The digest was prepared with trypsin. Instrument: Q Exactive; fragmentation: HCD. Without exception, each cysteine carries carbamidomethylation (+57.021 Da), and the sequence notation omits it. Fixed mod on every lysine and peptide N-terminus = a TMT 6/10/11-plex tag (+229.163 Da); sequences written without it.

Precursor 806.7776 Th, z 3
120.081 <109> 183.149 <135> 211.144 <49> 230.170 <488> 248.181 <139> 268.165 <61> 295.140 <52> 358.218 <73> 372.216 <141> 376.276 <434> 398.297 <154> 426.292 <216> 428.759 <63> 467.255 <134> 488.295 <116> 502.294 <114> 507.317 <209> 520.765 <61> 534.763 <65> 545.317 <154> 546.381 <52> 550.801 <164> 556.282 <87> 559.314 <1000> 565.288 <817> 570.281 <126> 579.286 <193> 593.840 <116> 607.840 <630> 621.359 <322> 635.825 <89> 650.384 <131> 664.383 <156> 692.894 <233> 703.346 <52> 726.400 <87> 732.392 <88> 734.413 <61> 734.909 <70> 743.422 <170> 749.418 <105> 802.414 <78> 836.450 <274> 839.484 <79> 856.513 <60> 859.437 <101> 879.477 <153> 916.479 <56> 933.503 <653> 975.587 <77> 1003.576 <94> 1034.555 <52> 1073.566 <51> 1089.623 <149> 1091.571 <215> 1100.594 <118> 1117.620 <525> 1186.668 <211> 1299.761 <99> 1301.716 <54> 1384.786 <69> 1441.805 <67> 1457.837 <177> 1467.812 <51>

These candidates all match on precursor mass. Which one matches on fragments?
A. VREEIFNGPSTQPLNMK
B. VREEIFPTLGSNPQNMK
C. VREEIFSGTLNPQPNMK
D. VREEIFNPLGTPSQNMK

D
The number of matched b and y ions is 12 for A, 10 for B, 9 for C and 22 for D.

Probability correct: 0.99
Peak annotations: 120.081 is F immonium, 183.149 is int PL-28, 211.144 is int PL, 230.170 is whole tag, 268.165 is int PLG, 372.216 is b4^2, 376.276 is y1, 428.759 is b5^2, 467.255 is y6^2, 502.294 is b6^2, 507.317 is y2, 550.801 is b7-17^2, 559.314 is b7^2, 607.840 is b8^2, 621.359 is y3, 664.383 is b9^2, 692.894 is b10^2, 726.400 is b4-17, 732.392 is y4-17, 734.413 is b11-18^2, 734.909 is b11-17^2, 743.422 is b4, 749.418 is y4, 836.450 is y5, 839.484 is b5-17, 856.513 is b5, 916.479 is y6-17, 933.503 is y6, 975.587 is a6, 1003.576 is b6, 1034.555 is y7, 1073.566 is y8-18, 1089.623 is a7, 1091.571 is y8, 1100.594 is b7-17, 1117.620 is b7, 1301.716 is y10, 1384.786 is b10, 1467.812 is b11-18